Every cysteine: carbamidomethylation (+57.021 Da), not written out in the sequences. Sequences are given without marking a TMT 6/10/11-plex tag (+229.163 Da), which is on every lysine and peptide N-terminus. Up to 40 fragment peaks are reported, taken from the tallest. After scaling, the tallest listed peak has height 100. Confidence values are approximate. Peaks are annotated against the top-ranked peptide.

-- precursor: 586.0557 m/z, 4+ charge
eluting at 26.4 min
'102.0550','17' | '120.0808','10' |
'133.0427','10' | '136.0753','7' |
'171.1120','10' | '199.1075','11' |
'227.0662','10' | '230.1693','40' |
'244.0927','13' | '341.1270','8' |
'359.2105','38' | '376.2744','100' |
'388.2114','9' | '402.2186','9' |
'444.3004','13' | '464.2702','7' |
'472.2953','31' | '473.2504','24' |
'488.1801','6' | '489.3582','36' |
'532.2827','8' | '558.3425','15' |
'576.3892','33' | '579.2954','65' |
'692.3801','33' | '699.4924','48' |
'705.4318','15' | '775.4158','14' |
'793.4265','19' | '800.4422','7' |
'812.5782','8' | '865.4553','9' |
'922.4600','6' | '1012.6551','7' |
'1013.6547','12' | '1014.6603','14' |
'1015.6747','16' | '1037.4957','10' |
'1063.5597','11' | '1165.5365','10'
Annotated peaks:
ion	m/z
imm(E)	102.0550
imm(C(cam))	133.0427
imm(Y)	136.0753
PT-CO internal	171.1120
PT internal	199.1075
intact tag	230.1693
DQ internal	244.0927
y1	376.2744
b2	464.2702
PTCE internal	488.1801
y2	489.3582
y7^2+	532.2827
y3	576.3892
b3	579.2954
b4	692.3801
y4	705.4318
b5-H2O	775.4158
b5	793.4265
y5	865.4553
b6	922.4600
b7	1037.4957
y7	1063.5597
Top hit: YADLTEDQLPTCESLK 99%
Mods: only the fixed ones; Chemical formula: C96[13C]8H167N21[15N]2O35S; Precursor error: +0.5 ppm; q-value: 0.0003; Protein match: Phosphoglycerate mutase 1 (PGAM1, Q5ZLN1); Organism: Gallus gallus; Neutral mass: 2340.194 Da

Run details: Sampled organism(s): Gallus gallus. Recorded for this sample: strain: specific-pathogen-free chicken; material: bursa of Fabricius; fraction: 5. Proteins were proteolysed with trypsin. Note that the data were acquired on Q Exactive Plus with HCD fragmentation.